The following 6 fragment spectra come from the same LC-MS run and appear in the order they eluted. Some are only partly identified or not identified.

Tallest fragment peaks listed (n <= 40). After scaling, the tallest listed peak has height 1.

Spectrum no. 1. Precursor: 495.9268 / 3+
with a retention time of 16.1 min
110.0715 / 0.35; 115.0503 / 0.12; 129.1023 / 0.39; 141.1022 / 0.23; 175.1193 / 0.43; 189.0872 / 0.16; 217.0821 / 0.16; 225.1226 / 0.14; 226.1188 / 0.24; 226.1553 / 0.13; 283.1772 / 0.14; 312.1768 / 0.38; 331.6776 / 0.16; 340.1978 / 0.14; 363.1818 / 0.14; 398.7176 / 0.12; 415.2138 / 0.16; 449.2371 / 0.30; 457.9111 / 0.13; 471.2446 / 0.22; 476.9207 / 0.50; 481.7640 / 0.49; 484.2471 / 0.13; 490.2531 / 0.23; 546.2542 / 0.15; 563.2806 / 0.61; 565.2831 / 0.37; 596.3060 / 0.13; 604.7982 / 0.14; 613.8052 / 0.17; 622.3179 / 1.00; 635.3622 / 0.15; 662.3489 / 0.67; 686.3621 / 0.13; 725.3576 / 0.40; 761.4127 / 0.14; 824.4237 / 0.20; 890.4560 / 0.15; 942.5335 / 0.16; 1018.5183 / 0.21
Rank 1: K[GG]PQQEVVNHHR
Confidence: 99%
Alternative assignments: -
Theoretical neutral mass: 1484.7597 Da | Intensity explained: 65% | Backbone bonds with an ion: 10 of 10 | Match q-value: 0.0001 | Taxon: Mus musculus | Order taken from the database: none
Labelled peaks: 110.0715 H immonium | 175.1193 y1+ | 225.1226 y3++ | 226.1188 b3-NH3++ | 312.1768 y2+ | 331.6776 y5++ | 340.1978 b2+ | 363.1818 b5++ | 415.2138 y10+++ | 449.2371 y3+ | 490.2531 precursor-NH3+++ | 546.2542 y4-NH3+ | 563.2806 y4+ | 565.2831 y9-NH3++ | 613.8052 y10-NH3++ | 622.3179 y10++ | 662.3489 y5+ | 725.3576 b5+ | 761.4127 y6+ | 824.4237 b6+ | 890.4560 y7+ | 1018.5183 y8+

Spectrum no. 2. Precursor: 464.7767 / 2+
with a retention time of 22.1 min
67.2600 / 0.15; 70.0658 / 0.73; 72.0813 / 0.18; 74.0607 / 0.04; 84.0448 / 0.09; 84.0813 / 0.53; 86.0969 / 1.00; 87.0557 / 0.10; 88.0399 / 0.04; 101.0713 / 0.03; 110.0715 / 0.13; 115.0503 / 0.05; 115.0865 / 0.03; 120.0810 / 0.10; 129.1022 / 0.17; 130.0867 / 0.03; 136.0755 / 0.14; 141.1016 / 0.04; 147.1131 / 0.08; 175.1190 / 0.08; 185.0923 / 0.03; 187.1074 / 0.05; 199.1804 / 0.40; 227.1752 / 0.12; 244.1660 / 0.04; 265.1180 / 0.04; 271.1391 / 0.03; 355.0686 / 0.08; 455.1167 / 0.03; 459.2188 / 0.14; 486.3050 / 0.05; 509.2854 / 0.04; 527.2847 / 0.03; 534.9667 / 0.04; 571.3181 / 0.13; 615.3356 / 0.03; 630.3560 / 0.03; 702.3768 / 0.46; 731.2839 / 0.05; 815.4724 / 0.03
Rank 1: LLSEK[GG]PK
Confidence: 95%
Alternative assignments: -
Theoretical neutral mass: 927.5389 Da | Intensity explained: 70% | Backbone bonds with an ion: 6 of 6 | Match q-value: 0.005 | Order taken from the database: none
Labelled peaks: 70.0658 P immonium | 84.0448 E-H2O immonium | 84.0813 K-NH3 immonium | 86.0969 L/I immonium | 129.1022 y1-H2O+ | 130.0867 y1-NH3+ | 147.1131 y1+ | 199.1804 a2+ | 227.1752 b2+ | 244.1660 y2+ | 459.2188 internal-SEK[GG] | 486.3050 y3+ | 615.3356 y4+ | 702.3768 y5+ | 815.4724 y6+

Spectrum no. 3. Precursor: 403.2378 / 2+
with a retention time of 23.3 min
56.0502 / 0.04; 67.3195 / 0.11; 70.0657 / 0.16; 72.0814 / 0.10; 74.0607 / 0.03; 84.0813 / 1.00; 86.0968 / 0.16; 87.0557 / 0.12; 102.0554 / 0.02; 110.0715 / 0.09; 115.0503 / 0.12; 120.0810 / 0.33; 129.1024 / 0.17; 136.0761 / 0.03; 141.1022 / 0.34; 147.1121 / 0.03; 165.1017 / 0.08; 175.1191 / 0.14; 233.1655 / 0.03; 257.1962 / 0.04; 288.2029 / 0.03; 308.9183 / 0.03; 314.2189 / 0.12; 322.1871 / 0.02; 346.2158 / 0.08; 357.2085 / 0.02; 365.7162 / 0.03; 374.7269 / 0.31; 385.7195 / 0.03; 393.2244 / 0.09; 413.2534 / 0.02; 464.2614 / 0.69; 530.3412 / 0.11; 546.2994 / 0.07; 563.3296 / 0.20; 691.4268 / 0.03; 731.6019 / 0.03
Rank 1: no reliable match

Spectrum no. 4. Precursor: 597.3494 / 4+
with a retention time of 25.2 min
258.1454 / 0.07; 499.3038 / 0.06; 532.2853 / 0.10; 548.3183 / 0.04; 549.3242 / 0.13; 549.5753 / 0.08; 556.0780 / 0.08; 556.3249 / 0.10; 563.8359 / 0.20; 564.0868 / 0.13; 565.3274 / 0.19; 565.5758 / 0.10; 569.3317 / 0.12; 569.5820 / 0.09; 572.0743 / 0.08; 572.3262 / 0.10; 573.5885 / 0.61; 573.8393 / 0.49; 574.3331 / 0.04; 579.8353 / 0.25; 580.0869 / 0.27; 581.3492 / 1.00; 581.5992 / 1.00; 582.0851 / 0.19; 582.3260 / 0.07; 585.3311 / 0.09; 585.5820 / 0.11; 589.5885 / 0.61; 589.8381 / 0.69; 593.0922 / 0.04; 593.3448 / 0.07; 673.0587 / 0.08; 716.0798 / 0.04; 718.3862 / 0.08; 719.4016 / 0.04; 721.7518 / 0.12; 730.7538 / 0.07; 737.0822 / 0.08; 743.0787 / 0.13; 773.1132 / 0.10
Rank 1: unidentified

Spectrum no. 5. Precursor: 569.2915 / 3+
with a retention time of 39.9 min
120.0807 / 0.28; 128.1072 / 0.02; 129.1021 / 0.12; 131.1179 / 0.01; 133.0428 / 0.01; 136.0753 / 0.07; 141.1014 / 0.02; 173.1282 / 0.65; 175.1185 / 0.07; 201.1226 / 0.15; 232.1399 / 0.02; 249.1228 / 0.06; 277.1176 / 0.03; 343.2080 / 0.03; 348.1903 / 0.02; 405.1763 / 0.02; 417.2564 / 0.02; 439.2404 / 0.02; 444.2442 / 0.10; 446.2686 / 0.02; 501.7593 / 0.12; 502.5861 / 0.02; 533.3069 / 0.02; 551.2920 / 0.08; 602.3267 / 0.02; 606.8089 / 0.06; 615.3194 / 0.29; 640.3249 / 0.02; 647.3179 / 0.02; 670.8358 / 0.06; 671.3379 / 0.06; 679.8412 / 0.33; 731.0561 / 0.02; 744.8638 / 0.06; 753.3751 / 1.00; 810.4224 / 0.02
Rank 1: SLFEQVDREQK[GG]GR
Confidence: 99%
Alternative assignments: -
Theoretical neutral mass: 1704.8543 Da | Intensity explained: 88% | Backbone bonds with an ion: 8 of 12 | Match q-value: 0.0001 | Taxon: Mus musculus | Order taken from the database: S1-L2, R8-K11
Labelled peaks: 120.0807 F immonium | 173.1282 a2+ | 175.1185 y1+ | 201.1226 b2+ | 232.1399 y2+ | 249.1228 internal-FE-CO | 277.1176 internal-FE | 348.1903 b3+ | 405.1763 internal-FEQ | 444.2442 y6++ | 501.7593 y7++ | 502.5861 y11+++ | 551.2920 y8++ | 606.8089 y9-NH3++ | 615.3194 y9++ | 670.8358 y10-H2O++ | 671.3379 y10-H2O++ M+1 | 679.8412 y10++ | 744.8638 y11-NH3++ | 753.3751 y11++

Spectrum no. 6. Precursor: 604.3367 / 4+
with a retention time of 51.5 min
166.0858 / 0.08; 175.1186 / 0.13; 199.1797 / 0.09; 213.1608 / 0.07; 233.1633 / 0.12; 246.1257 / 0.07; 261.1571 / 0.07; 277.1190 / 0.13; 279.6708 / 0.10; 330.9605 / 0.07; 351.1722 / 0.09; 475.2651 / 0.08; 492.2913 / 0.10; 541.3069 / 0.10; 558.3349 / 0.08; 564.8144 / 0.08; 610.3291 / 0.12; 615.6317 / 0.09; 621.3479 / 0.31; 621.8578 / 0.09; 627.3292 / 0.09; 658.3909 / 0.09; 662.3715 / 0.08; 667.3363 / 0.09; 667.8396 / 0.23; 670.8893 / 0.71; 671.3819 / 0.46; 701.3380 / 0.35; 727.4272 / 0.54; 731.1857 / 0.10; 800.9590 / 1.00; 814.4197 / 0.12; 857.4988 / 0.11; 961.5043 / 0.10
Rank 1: KIANNC[Carbamidomethyl]IFIVIHRGTTSQTIK
Confidence: 90%
Alternative assignments: -
Theoretical neutral mass: 2413.3264 Da | Intensity explained: 62% | Backbone bonds with an ion: 8 of 20 | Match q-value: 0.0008 | Taxon: Mus musculus | Order taken from the database: K1-N5, R13-K21
Labelled peaks: 213.1608 internal-IV | 233.1633 internal-IF-CO | 261.1571 internal-IF | 351.1722 b6++ | 475.2651 b12+++ | 541.3069 b5+ | 564.8144 y10++ | 621.3479 y11++ | 662.3715 y12-NH3++ | 670.8893 y12++ | 701.3380 b6+ | 727.4272 y13++ | 800.9590 y14++ | 814.4197 b7+ | 857.4988 y15++

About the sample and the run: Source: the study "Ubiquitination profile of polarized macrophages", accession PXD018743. The sample comes from Mus musculus. Urea lysis, DTT reduction, iodoacetamide alkylation, trypsin digestion, C18 desalting, K-ε-GG antibody enrichment (PTMScan); nanoLC on 30 cm C18 column, Q Exactive Plus data-dependent top 10, positive mode. Conditions of this sample: material: macrophages; treatment: lipopolysaccharide; extract: K-ε-GG ubiquitin remnant peptide enrichment. Proteolysis: trypsin. Which fragmentation method? HCD.